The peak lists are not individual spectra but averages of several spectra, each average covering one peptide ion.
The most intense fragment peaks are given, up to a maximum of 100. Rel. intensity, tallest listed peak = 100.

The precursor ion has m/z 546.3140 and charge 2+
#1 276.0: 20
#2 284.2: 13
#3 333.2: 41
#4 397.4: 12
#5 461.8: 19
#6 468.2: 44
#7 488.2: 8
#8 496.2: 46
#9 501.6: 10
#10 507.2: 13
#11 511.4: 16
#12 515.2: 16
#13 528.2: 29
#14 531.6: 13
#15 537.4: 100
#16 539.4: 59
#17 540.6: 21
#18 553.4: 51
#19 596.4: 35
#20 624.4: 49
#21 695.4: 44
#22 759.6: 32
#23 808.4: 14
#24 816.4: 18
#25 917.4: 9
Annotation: 276.0 is y2, 284.2 is b3, 333.2 is y3, 397.4 is b4, 468.2 is b5, 496.2 is y4, 537.4 is parent-H2O++, 539.4 is b6, 540.6 is b6 isotope, 553.4 is y5, 596.4 is b7, 624.4 is y6, 695.4 is y7, 759.6 is b8, 808.4 is y8, 816.4 is b9, 917.4 is b10
Rank 1: AVILAAGYGTR [high, 99%]
Modifications: none; Formula: C49H82N14O14; Share of listed intensity explained: 83%; Cleavages seen: 8 of 10

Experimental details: The sample derives from Danio rerio. Dissociation method: CID. MS2 resolution: low (0.5 m/z tolerance).